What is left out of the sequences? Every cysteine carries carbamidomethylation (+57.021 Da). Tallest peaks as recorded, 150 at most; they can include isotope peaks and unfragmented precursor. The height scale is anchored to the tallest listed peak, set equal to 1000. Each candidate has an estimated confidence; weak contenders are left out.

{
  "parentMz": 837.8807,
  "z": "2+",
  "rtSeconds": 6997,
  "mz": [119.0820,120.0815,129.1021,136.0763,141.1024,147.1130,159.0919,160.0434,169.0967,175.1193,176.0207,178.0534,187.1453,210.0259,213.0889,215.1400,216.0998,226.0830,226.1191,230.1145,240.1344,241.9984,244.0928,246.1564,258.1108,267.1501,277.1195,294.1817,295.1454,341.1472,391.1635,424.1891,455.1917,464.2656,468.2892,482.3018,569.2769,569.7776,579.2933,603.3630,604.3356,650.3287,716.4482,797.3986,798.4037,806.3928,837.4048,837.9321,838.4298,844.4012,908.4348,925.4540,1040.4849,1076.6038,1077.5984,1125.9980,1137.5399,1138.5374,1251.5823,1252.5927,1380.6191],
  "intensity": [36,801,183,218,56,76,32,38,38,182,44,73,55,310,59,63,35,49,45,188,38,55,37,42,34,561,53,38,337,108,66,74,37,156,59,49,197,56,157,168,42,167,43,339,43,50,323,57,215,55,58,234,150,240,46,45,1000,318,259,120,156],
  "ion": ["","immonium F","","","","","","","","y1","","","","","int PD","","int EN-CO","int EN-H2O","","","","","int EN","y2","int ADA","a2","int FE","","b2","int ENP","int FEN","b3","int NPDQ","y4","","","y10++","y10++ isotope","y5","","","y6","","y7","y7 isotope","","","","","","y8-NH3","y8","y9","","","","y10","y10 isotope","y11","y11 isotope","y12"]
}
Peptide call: FFENPDQFADAFAR
Assignment confidence: 99%
Other possibilities: -
Mods: none
Theoretical neutral mass: 1673.7474 Da
Precursor error: -0.3 ppm
Matched intensity: 66%
Bond coverage: 11 of 13
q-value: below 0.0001
Order not shown by the fragments: A11-F12

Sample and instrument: Protein cleavage by trypsin. Instrument | Q Exactive.